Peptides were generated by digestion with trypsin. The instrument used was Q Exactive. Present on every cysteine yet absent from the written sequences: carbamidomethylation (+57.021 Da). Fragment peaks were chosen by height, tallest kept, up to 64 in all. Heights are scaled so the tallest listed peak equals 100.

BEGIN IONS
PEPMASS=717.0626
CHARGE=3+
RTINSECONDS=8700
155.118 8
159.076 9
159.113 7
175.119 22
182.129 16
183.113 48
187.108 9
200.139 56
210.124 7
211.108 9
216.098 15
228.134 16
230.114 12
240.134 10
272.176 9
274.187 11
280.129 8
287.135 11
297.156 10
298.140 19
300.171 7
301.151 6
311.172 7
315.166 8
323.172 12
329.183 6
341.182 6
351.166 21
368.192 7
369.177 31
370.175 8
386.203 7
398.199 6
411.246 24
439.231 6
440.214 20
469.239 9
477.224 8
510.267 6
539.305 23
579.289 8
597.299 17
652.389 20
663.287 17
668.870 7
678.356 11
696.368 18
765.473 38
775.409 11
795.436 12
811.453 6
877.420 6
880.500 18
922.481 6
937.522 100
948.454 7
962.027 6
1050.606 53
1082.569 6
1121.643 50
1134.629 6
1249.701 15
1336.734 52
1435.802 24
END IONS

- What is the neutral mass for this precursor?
  2148.166 Da, the result of (m/z minus 1.00728) times 3.

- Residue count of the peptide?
  21 residues in total.

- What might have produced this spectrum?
  QVSAAASVVSQALGDLLQHVR, very high

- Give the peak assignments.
  159.076 → internal SA
159.113 → internal VS-CO
175.119 → y1
187.108 → internal VS
200.139 → a2
210.124 → b2-H2O
211.108 → b2-NH3
216.098 → internal SQ
228.134 → b2
230.114 → internal SAA
274.187 → y2
287.135 → internal SQA
297.156 → b3-H2O
298.140 → b3-NH3
301.151 → internal SAAA
315.166 → b3
329.183 → internal VSAA
368.192 → b4-H2O
369.177 → b4-NH3
386.203 → b4
411.246 → y3
439.231 → b5-H2O
440.214 → b5-NH3
510.267 → b6-H2O
539.305 → y4
597.299 → b7-H2O
652.389 → y5
668.870 → y12++
696.368 → b8-H2O
765.473 → y6
795.436 → b9-H2O
811.453 → y15++
880.500 → y7
937.522 → y8
1050.606 → y9
1121.643 → y10
1249.701 → y11
1336.734 → y12
1435.802 → y13
Likely co-fragmented peptide: DDLFNTNATIVATLADACAR (3+), giving y4 477.224, y6 663.287, y8 877.420, y9 948.454